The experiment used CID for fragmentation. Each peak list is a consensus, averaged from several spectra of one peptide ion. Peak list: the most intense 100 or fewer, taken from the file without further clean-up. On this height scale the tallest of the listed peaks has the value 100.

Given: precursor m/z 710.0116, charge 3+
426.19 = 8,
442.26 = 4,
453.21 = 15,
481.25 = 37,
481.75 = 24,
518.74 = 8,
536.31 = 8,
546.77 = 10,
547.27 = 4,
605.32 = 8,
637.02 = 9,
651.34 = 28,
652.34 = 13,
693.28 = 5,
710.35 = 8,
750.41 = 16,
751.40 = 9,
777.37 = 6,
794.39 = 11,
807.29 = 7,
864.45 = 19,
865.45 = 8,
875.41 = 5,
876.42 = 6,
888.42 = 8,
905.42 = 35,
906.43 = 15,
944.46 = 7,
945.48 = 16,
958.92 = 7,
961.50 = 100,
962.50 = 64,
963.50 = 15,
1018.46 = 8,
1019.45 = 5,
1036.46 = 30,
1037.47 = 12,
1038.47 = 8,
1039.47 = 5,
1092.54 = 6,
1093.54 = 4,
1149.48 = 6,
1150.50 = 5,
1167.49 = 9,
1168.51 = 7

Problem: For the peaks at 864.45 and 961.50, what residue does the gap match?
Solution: Taking the difference yields 97.05, in agreement with proline (P), residue mass 97.05.

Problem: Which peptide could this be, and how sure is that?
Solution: VLQTYN[Deamidated]GQMMPNVDLTFR, probability 95%

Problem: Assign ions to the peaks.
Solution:
y4: 536.31
y5: 651.34
y6: 750.41
y7: 864.45
y8: 961.50
y8²⁺: 481.25
y9: 1092.54
y9²⁺: 546.77
b4: 442.26
b5: 605.32
b7: 777.37
b8: 905.42
b9: 1036.46
b10: 1167.49
y8-NH3: 944.46
b9-H2O: 1018.46
b10-H2O: 1149.48
internal PNVD: 426.19
y8²⁺ iso1: 481.75
y9²⁺ iso1: 547.27
y5 iso1: 652.34
y6 iso1: 751.40
y7 iso1: 865.45
b8 iso1: 906.43
y8 iso1: 962.50
y8 iso2: 963.50
b9-H2O iso1: 1019.45
b9 iso1: 1037.47
b9 iso2: 1038.47
b9 iso3: 1039.47
y9 iso1: 1093.54
b10-H2O iso1: 1150.50
b10 iso1: 1168.51

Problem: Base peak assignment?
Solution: What appears at m/z 961.50 is y8, namely the last 8 residues (PNVDLTFR), charge 1+.